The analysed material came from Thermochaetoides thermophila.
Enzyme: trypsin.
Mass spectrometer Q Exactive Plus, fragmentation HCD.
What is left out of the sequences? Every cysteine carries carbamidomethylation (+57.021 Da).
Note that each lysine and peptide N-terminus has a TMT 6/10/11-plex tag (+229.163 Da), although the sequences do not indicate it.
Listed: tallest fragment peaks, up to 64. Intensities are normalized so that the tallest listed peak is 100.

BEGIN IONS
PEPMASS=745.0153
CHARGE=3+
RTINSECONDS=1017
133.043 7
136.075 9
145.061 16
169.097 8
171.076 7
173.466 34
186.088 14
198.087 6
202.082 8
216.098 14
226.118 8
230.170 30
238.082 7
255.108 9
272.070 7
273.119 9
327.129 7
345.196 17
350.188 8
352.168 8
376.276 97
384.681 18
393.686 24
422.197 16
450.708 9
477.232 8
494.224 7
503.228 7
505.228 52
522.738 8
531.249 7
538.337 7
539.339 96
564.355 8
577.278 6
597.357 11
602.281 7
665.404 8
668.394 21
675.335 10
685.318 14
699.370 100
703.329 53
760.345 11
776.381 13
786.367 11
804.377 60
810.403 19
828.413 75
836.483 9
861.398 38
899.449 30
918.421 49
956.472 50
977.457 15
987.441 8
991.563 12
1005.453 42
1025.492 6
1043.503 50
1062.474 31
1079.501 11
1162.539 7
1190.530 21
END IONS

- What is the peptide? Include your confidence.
  DCPTTGGSGQSGAECYK [0.99]

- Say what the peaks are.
  y1 at 376.276, y2 at 539.339, y3 at 699.370, y3 2+ at 350.188, y4 at 828.413, y5 at 899.449, y6 at 956.472, y7 at 1043.503, b1 at 345.196, b2 at 505.228, b3 at 602.281, b4 at 703.329, b5 at 804.377, b6 at 861.398, b7 at 918.421, b8 at 1005.453, b9 at 1062.474, b10 at 1190.530, y4-H2O at 810.403, y7-H2O at 1025.492, y8-H2O 2+ at 577.278, b4-H2O at 685.318, b5-H2O at 786.367, b8-H2O at 987.441, a2 at 477.232, a4 at 675.335, a5 at 776.381, a8 at 977.457, a10 at 1162.539, GS internal at 145.061, GQ internal at 186.088, QS-H2O internal at 198.087, GGS internal at 202.082, QS internal at 216.098, SGQ-H2O internal at 255.108, SGQ internal at 273.119, imm(C(cam)) at 133.043, imm(Y) at 136.075, whole tag at 230.170

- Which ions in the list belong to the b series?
  b1, b2, b3, b4, b5, b6, b7, b8, b9 and b10.